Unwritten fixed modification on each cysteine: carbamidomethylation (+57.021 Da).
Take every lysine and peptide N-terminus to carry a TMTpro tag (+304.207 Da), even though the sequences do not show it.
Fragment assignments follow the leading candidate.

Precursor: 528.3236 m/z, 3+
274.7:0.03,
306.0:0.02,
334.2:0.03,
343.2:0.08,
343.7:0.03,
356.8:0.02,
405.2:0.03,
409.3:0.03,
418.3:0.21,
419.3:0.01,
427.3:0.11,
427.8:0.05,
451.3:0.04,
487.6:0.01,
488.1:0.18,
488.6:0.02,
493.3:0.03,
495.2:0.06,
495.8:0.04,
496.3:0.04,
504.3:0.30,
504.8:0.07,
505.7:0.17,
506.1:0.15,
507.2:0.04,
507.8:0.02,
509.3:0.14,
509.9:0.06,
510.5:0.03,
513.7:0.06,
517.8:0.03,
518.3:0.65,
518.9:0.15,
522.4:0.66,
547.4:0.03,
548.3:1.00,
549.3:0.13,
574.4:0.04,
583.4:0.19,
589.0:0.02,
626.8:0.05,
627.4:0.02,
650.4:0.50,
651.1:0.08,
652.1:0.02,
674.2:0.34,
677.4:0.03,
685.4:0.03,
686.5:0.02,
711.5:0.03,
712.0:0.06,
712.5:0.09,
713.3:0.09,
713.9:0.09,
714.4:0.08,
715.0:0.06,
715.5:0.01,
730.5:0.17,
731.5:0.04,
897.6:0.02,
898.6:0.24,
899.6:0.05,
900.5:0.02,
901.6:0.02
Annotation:
m/z 343.2: y3^2
m/z 418.3: b1
m/z 419.3: b1 13C
m/z 427.3: y5^2
m/z 451.3: y1
m/z 506.1: y7^2
m/z 509.3: b8-18^2
m/z 518.3: b8^2
m/z 522.4: p-18^3
m/z 548.3: y2
m/z 549.3: y2 13C
m/z 583.4: y9^2
m/z 685.4: y3
m/z 712.5: b5-18
m/z 730.5: b5
m/z 731.5: b5 13C
m/z 898.6: b7
m/z 899.6: b7 13C
Leading candidate: IPGGTPAHPK 0.99
Mods: only the fixed ones; Elemental formula: C60[13C]14H121N15[15N]4O18; Calculated mass: 1581.9488 Da; Backbone bonds with an ion: 6 of 9; Organism: Streptomyces formicae; Residues the ladder does not order: P2-G3, G4-T5, P6-A7

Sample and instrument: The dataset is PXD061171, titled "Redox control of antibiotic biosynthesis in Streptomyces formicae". Derived from Streptomyces formicae. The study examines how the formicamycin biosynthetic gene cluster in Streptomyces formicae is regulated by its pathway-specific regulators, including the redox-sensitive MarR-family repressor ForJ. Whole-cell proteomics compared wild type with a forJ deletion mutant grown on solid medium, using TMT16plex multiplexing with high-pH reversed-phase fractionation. Sample conditions: material: whole-cell biomass; medium: SFM agar; time: 5 days growth. The digest was prepared with trypsin. Acquisition: CID on Orbitrap Eclipse. Fragment m/z values are accurate only to about 0.5.